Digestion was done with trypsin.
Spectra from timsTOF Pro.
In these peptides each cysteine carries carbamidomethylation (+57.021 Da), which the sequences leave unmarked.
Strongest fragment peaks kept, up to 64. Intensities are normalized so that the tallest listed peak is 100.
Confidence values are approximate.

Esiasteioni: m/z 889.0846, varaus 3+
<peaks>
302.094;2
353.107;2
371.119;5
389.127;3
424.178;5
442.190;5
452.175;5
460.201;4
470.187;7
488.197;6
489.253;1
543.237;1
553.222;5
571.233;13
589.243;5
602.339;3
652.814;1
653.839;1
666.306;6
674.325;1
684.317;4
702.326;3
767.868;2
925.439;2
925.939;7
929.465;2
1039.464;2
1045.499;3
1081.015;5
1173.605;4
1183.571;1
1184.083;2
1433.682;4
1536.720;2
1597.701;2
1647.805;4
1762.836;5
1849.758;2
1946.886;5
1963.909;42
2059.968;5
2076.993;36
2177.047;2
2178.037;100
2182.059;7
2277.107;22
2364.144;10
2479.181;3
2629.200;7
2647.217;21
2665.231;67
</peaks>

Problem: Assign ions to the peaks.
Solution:
489.253: y3
602.339: y4
1045.499: y8
1173.605: y9
652.814: y10 2+
1433.682: y11
767.868: y12 2+
1647.805: y13
1762.836: y14
925.439: y15 2+
1963.909: y16
2076.993: y17
2178.037: y18
2277.107: y19
2364.144: y20
2479.181: y21
302.094: b3
389.127: b4
488.197: b5
589.243: b6
702.326: b7
1946.886: y16-NH3
2059.968: y17-NH3
1081.015: y18-NH3 2+
371.119: b4-H2O
470.187: b5-H2O
571.233: b6-H2O
684.317: b7-H2O
460.201: a5
2665.231: parent

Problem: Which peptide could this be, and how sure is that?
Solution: EGDSVTLNSDLTEMKDDNVIQWR
Confidence in the match: 0.99

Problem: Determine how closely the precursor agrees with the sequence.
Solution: Calculation gives m/z 889.0852, hence an error of -0.7 ppm.

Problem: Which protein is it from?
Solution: Uncharacterized protein LOC113039294 (LOC113039294, A0A6P6J3M3, Carassius auratus), residues 133 to 155; it is shared, with other genes numbering 1.

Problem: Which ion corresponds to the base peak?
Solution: m/z: 2178.037 | Ion: y18 | Description: the last 18 residues (TLNSDLTEMKDDNVIQWR), charge 1+

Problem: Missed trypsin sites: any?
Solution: 1, namely after K15.